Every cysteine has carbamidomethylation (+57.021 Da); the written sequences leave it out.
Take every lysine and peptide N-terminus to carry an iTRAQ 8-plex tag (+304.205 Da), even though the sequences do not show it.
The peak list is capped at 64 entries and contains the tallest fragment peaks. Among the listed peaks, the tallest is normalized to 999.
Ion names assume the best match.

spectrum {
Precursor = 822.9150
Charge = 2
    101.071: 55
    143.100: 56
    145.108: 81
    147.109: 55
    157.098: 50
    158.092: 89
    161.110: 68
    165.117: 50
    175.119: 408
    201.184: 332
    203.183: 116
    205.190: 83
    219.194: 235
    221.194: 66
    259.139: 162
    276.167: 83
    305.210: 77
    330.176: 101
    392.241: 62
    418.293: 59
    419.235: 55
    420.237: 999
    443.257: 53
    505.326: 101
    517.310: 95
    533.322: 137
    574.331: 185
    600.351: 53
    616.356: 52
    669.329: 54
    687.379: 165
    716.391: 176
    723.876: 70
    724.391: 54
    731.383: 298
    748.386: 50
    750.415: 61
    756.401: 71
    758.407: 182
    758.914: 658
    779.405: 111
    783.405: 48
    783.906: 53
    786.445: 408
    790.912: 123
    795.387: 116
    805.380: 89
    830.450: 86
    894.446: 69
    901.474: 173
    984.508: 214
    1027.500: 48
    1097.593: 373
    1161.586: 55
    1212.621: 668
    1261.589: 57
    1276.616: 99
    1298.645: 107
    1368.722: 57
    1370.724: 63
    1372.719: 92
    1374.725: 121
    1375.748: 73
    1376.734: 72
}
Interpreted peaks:
101.071	Q immonium
158.092	y1-NH3
175.119	y1
259.139	y2-NH3
276.167	y2
305.210	tag ion
392.241	a1
420.237	b1
505.326	a2
517.310	y4
533.322	b2
600.351	y5-CH4SO
687.379	y6-CH4SO
731.383	b4-CH4SO
786.445	y7-CH4SO
790.912	prec-CH4SO²⁺
795.387	b4
901.474	y8-CH4SO
1161.586	y10-CH4SO
Peptide: DLM[Oxidation]DVSM[Oxidation]QLTR
Assignment confidence: 99%
Modifications: oxidation on M3 and oxidation on M7
Formula: C60[13C]7H117N18[15N]O24S2
Monoisotopic mass: 1643.8165 Da
Mass error: -0.7 ppm
Bonds covered: 6 of 10
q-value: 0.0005
Protein: ATP-dependent protease ATPase subunit HslU (PHATR_41790, B5Y4Z9)
Location: 99-109
Neutral mass: 1643.815 Da
Order not fixed by the main ion series: M3-D4, V5-M7, Q8-L9

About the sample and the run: Sample: Phaeodactylum tricornutum. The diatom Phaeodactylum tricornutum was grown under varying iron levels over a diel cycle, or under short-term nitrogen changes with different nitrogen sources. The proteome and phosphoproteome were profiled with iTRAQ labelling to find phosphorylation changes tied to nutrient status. Sample details: material: cells. enzyme=trypsin. Data acquired on LTQ Orbitrap Velos.